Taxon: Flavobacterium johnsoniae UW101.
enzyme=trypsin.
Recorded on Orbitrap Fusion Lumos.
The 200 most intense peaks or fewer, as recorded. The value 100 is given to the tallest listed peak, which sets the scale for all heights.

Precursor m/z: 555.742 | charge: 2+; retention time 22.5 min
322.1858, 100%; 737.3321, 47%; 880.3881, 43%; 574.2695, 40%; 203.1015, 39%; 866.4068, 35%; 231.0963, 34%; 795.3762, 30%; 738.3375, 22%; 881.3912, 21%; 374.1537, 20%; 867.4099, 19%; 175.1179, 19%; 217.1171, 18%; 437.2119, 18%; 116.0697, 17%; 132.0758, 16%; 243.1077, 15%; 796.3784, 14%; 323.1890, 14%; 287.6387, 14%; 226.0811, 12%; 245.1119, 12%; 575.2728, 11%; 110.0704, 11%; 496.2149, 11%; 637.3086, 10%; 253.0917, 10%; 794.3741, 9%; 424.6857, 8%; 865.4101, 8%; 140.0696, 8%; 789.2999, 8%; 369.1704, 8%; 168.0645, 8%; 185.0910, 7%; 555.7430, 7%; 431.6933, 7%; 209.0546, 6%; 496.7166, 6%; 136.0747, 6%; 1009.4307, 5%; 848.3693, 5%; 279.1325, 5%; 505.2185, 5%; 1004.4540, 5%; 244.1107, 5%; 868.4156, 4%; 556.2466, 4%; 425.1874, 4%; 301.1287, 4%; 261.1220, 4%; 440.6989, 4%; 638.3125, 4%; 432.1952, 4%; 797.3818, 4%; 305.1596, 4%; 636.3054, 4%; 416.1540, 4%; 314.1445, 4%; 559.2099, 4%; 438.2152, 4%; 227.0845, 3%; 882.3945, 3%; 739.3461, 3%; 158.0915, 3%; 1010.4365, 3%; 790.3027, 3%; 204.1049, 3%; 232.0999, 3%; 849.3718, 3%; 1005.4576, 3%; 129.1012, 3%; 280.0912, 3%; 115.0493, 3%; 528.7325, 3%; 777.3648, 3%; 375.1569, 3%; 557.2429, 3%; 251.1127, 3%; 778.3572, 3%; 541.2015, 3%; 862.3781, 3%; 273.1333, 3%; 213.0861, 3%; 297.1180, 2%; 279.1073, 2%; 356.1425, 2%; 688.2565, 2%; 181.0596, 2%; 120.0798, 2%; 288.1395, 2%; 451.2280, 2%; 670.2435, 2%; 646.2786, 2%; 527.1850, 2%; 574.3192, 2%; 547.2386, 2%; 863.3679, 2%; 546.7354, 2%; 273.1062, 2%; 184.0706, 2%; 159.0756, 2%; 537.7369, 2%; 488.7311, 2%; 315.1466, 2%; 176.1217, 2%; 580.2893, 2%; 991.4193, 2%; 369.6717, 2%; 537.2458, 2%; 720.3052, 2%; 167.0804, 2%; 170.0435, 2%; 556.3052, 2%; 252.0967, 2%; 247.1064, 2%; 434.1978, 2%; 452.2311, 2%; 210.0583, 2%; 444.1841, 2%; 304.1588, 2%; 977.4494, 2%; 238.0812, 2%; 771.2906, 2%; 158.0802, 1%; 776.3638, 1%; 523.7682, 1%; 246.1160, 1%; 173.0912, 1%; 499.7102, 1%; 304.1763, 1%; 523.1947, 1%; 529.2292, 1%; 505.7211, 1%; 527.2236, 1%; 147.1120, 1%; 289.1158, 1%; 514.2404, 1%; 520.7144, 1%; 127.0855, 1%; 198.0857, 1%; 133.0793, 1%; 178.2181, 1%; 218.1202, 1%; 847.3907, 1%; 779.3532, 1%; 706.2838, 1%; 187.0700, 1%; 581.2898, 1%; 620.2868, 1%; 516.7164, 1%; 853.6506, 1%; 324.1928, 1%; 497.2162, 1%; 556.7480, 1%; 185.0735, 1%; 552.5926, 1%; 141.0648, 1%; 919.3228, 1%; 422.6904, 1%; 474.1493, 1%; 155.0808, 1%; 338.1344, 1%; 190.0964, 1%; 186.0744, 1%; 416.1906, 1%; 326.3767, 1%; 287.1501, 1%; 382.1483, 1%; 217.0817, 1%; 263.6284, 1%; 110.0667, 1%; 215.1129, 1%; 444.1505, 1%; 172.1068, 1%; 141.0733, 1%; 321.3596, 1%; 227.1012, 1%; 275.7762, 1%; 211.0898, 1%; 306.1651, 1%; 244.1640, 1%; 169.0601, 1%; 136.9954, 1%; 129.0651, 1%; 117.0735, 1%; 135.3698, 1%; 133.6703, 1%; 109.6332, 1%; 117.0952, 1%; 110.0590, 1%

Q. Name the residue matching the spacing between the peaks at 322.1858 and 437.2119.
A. The interval measures 115.0261 and matches aspartate (D), residue mass 115.0269.

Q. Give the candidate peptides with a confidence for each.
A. TEE[Methyl]YHDFR
Confidence: probable, 90%

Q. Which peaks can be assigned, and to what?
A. 110.0704 (imm. H), 120.0798 (imm. F), 136.0747 (imm. Y), 158.0915 (y1-NH3), 175.1179 (y1), 176.1217 (y1 isotope), 203.1015 (a2), 204.1049 (a2 isotope), 213.0861 (b2-H2O), 231.0963 (b2), 232.0999 (b2 isotope), 245.1119 (internal EE[Methyl]-CO), 246.1160 (internal EE[Methyl]-CO isotope), 253.0917 (internal HD), 273.1062 (internal EE[Methyl]), 273.1333 (internal YH-CO), 287.6387 (y4++), 288.1395 (y4++ isotope), 301.1287 (internal YH), 304.1763 (y2-H2O), 305.1596 (y2-NH3), 306.1651 (y2-NH3 isotope), 322.1858 (y2), 323.1890 (y2 isotope), 324.1928 (y2 2nd isotope), 356.1425 (b3-H2O), 369.1704 (y5++), 369.6717 (y5++ isotope), 374.1537 (b3), 375.1569 (b3 isotope), 416.1540 (internal YHD), 431.6933 (y6-H2O++), 432.1952 (y6-H2O++ isotope), 437.2119 (y3), 438.2152 (y3 isotope), 440.6989 (y6++), 444.1841 (internal E[Methyl]YH), 496.2149 (y7-H2O++), 496.7166 (y7-H2O++ isotope), 497.2162 (y7-H2O++ 2nd isotope), 505.2185 (y7++), 505.7211 (y7++ isotope), 546.7354 (precursor-H2O++), 547.2386 (precursor-H2O++ isotope), 555.7430 (precursor++), 556.2466 (precursor++ isotope), 556.7480 (precursor++ 2nd isotope), 559.2099 (internal E[Methyl]YHD), 574.2695 (y4), 575.2728 (y4 isotope), 720.3052 (y5-NH3), 737.3321 (y5), 738.3375 (y5 isotope), 739.3461 (y5 2nd isotope), 771.2906 (b6-H2O), 789.2999 (b6), 790.3027 (b6 isotope), 862.3781 (y6-H2O), 863.3679 (y6-NH3), 880.3881 (y6), 881.3912 (y6 isotope), 882.3945 (y6 2nd isotope), 991.4193 (y7-H2O), 1009.4307 (y7), 1010.4365 (y7 isotope)

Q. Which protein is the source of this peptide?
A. sulfate adenylyltransferase (Fjoh_1503, A5FJT5), residues 233 to 240.

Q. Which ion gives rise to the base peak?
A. Peak m/z 322.1858 -> y2: the last 2 residues (FR), charge 1+.